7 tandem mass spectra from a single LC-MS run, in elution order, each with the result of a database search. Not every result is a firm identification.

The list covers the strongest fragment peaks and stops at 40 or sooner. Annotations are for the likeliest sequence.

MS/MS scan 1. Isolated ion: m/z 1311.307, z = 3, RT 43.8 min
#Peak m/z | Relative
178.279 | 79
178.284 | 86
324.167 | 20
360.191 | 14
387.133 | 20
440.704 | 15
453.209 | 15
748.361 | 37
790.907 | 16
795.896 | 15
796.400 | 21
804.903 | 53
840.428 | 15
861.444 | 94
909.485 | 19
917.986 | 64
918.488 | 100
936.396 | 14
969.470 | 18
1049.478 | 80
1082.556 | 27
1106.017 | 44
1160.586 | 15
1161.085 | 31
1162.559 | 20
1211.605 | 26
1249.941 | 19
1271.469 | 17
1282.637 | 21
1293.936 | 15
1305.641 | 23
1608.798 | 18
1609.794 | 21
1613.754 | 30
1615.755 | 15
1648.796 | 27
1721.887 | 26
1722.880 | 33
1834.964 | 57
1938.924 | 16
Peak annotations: 840.428 y7, 969.470 y8 +E, 1082.556 y9 +I, 1211.605 y10 +E, 1282.637 y11 +A, 1049.478 y18 2+, 1106.017 y19 2+ +L, 1162.559 y20 2+ +I, 324.167 b3 +SVH, 453.209 b4 +E, 748.361 b14 2+, 1608.798 b15 +I, 804.903 b15 2+, 1721.887 b16 +I, 861.444 b16 2+, 1834.964 b17 +L, 917.986 b17 2+, 1160.586 b21 2+, 795.896 b15-H2O 2+, 1305.641 precursor-NH3 3+, 387.133 internal-PC[+71.0371]D, 796.400 b15-H2O 2+ isotope, 918.488 b17 2+ isotope, 1161.085 b21 2+ isotope, 1609.794 b15 isotope, 1722.880 b16 isotope
Top hit: SVHELAGTLDRNDSIILPC[+71.0371]DVTNDAEIETC[+71.0371]FASIK
Est. probability: 90%
Species: Bacillus subtilis

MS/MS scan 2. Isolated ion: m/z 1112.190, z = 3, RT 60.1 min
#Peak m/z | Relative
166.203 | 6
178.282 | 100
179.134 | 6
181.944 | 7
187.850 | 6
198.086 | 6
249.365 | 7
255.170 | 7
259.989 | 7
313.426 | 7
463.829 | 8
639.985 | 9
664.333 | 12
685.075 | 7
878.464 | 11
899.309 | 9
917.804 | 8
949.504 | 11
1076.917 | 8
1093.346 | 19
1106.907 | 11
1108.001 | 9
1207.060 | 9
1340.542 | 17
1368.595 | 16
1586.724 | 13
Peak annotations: 664.333 y6, 878.464 y8 +TI, 949.504 y9 +A, 1586.724 y14, 1368.595 b12
Top hit: AKYEDGDTDLM[Oxidation]IPAIVTDEEYATISDMAIK
Est. probability: 60%

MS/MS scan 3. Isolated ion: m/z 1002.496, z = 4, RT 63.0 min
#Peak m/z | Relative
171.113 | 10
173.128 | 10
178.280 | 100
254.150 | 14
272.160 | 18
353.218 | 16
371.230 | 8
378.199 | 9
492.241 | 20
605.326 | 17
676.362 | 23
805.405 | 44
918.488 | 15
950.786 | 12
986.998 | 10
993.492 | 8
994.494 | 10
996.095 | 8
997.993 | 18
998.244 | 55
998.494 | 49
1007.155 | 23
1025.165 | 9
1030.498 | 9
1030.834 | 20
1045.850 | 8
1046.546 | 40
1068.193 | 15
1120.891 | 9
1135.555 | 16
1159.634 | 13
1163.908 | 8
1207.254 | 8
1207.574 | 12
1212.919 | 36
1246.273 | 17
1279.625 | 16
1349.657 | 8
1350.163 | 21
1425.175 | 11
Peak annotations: 378.199 y4, 492.241 y5 +N, 605.326 y6 +I, 676.362 y7 +A, 805.405 y8 +E, 918.488 y9 +L, 1046.546 y11 +GA, 1159.634 y12 +L, 1349.657 y26 2+, 1120.891 y32 3+, 1163.908 y33 3+ +E, 1212.919 y34 3+ +M[Oxidation], 1279.625 y36 3+ +TV, 171.113 b2 +GL, 272.160 b3 +T, 371.230 b4 +V, 1030.498 b29 3+, 1068.193 b30 3+ +L, 254.150 b3-H2O, 353.218 b4-H2O, 997.993 precursor-H2O 4+, 998.244 precursor-NH3 4+, 998.494 precursor-NH3 4+ isotope, 1030.834 b29 3+ isotope, 1350.163 y26 2+ isotope
Top hit: GLTVM[Oxidation]ENLLQGHPDIQAVFAHNDEMALGALEAINSSGK
Est. probability: 60%
Competing matches: GLTVMENLLQGHPDIQAVFAHNDEM[Oxidation]ALGALEAINSSGK [25%]
The site of the modification is ambiguous.
Species: Bacillus subtilis

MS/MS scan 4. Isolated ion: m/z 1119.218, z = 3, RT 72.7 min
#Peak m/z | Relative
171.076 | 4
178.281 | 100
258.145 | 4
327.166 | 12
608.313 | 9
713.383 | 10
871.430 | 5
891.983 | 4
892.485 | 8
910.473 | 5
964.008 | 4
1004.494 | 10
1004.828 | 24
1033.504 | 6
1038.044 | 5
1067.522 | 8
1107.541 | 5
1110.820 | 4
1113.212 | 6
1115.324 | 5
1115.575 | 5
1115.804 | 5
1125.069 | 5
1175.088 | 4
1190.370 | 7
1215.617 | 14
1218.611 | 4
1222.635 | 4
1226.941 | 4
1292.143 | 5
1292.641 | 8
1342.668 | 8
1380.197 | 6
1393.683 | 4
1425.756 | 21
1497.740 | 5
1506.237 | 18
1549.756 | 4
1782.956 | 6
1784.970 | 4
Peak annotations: 910.473 y8, 1215.617 y11 +PAH, 608.313 y11 2+, 1425.756 y13 +PL, 713.383 y13 2+, 1782.956 y16 +PFL, 891.983 y16 2+, 964.008 y18 2+ +GS, 1175.088 y21 2+ +TC[+71.0371]F, 1218.611 y22 2+ +S, 1292.143 y23 2+ +F, 1342.668 y24 2+ +T, 1506.237 y27 2+ +PET, 1549.756 y28 2+ +S, 1033.504 y28 3+, 258.145 b3 +GVT, 327.166 b4-H2O, 1113.212 precursor-H2O 3+, 892.485 y16 2+ isotope, 1292.641 y23 2+ isotope
Top hit: GVTSPETTFSTC[+71.0371]FGSPFLPLPAHVYAEMLGK
Est. probability: 90%
Species: Bacillus subtilis

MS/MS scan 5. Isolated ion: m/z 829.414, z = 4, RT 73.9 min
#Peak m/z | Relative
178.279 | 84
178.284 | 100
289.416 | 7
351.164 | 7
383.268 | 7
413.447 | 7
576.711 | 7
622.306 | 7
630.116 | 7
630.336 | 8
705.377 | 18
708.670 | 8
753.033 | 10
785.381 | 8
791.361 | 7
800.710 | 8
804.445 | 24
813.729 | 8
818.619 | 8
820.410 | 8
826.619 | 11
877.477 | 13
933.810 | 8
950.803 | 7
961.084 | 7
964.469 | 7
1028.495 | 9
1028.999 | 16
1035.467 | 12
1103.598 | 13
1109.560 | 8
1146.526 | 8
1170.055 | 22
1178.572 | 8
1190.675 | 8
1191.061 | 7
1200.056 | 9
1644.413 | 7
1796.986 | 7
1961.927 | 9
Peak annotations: 877.477 y8, 630.336 y12 2+, 964.469 y18 2+, 1028.495 b17 2+, 1170.055 b20 2+ +PEG, 1028.999 b17 2+ isotope
Top hit: TDYIDM[Oxidation]LLIHRPDPLMDPEGVAEAFQALK
Est. probability: 40%
Competing matches: TDYIDMLLIHRPDPLM[Oxidation]DPEGVAEAFQALK [20%]
The site of the modification is ambiguous.

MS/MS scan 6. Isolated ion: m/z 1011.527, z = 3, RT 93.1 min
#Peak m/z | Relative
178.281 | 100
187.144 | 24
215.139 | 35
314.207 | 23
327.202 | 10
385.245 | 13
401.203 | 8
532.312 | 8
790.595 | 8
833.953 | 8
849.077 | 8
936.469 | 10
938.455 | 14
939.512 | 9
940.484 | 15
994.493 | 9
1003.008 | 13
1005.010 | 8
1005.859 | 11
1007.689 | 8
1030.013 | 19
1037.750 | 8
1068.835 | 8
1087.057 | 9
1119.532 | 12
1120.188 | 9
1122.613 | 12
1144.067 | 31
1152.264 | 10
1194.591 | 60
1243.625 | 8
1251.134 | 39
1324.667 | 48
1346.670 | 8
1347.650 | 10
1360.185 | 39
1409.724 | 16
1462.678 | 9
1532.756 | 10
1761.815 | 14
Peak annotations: 1347.650 y12, 1761.815 y16, 994.493 y18 2+ +LI, 1030.013 y19 2+ +A, 1144.067 y21 2+ +DL, 1194.591 y22 2+ +T, 1251.134 y23 2+ +L, 1324.667 y24 2+ +F, 1360.185 y25 2+ +A, 1409.724 y26 2+ +V, 215.139 b2 +TL, 314.207 b3 +V, 385.245 b4 +A, 532.312 b5 +F, 187.144 a2, 1005.859 precursor-NH3 3+, 401.203 internal-TDLA
Top hit: TLVAFLTDLALIADIDQLDQKEEESGGK
Est. probability: 90%
PTMs: none | Species: Bacillus subtilis

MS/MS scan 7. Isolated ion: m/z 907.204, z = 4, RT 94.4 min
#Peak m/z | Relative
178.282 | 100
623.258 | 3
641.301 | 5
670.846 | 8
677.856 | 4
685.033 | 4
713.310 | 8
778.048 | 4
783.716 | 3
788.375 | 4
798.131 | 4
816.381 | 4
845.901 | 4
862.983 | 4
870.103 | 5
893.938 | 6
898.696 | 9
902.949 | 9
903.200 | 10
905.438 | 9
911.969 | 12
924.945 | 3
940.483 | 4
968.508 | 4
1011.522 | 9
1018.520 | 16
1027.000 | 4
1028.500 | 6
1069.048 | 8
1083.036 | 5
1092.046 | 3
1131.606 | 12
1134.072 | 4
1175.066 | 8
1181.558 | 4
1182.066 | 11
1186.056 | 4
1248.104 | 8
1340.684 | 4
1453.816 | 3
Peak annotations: 641.301 y5, 940.483 y8 +SVI, 1011.522 y9 +A, 911.969 y16 2+, 968.508 y17 2+ +I, 1069.048 y19 2+ +NS, 1248.104 y22 2+ +NDE, 870.103 y23 3+ +L, 905.438 b7, 1018.520 b8 +L, 1131.606 b9 +L, 845.901 b14 2+, 902.949 precursor-NH3 4+, 903.200 precursor-NH3 4+ isotope
Top hit: LRIEDYDLLNDENSIENIVDQIASVIHDNQK
Est. probability: 90%
PTMs: none | Species: Bacillus subtilis

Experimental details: Material from Bacillus subtilis subsp. subtilis str. 168 was analysed. Digest: trypsin. Tandem mass spectra were obtained on Orbitrap Fusion Lumos.